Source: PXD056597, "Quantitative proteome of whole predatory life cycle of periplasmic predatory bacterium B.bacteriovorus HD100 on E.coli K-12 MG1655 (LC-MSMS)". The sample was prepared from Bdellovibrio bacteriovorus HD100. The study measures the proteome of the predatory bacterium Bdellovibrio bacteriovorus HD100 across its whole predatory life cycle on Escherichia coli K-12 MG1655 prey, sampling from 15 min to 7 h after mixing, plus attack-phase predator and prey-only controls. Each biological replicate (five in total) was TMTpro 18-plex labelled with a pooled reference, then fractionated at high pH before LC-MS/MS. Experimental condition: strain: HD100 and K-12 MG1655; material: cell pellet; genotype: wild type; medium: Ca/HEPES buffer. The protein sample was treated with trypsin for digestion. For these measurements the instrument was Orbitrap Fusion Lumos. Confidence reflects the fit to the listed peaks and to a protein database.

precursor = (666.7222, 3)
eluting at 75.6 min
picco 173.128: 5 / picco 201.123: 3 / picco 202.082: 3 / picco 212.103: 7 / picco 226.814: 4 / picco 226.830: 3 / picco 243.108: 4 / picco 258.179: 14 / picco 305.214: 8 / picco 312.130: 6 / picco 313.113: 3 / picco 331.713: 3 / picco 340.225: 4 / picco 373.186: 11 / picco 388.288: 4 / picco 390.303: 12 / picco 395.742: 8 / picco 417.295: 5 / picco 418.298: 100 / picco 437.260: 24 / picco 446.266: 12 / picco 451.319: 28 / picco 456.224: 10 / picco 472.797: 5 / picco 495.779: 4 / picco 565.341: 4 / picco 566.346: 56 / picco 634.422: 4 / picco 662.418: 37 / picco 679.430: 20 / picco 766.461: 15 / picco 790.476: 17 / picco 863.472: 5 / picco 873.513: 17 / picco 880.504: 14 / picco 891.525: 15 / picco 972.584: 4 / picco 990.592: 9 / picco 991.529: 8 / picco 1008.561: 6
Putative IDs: {"(tmtpro)-IPFQTVQNSIDK(tmtpro)": 0.99}
Mods: a TMTpro tag on the N-terminus and a TMTpro tag on K12; Calculated monoisotopic mass: 1997.1443 Da; Precursor mass error: +0.2 ppm; Intensity explained: 78%; Bond coverage: 10 of 11; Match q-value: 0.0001; Protein: DUF4375 domain-containing protein (Bd1651, Q6MMH9); Neutral mass: 1997.145 Da
Peak identities: y1 451.319; y2 566.346; y3 679.430; y4 766.461; y5 880.504; y6 1008.561; b1 418.298; b3 662.418; b4 790.476; b5 891.525; b6 990.592; y5-NH3 863.472; y6-NH3 991.529; y6-H2O++ 495.779; b5-H2O 873.513; b6-H2O 972.584; a1 390.303; a3 634.422; TV-CO internal 173.128; TV internal 201.123; NS internal 202.082; QN internal 243.108; PFQ internal 373.186; whole tag 305.214